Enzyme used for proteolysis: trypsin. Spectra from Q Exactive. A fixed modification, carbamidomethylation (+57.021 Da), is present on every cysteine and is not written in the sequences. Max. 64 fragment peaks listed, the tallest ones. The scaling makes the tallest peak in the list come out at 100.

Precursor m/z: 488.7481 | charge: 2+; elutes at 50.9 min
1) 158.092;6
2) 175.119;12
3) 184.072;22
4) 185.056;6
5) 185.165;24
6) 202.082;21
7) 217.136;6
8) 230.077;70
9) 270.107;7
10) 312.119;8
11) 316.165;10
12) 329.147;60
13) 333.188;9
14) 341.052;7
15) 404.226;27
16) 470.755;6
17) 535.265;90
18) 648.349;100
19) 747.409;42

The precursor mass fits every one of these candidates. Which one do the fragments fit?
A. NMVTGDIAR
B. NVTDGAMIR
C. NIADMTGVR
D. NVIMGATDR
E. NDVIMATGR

Answer: E (NDVIMATGR). b and y ions matched to peaks: 1 for A, 1 for B, 1 for C, 1 for D and 8 for E.

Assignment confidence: 99%
Matched peaks:
| m/z | ion |
|---|---|
| 648.349 | y6 |
| 535.265 | y5 |
| 230.077 | b2 |
| 329.147 | b3 |
| 747.409 | y7 |
| 404.226 | y4 |
| 202.082 | a2 |
| 175.119 | y1 |
| 316.165 | y3-17 |
| 333.188 | y3 |
| 312.119 | b3-17 |
| 158.092 | y1-17 |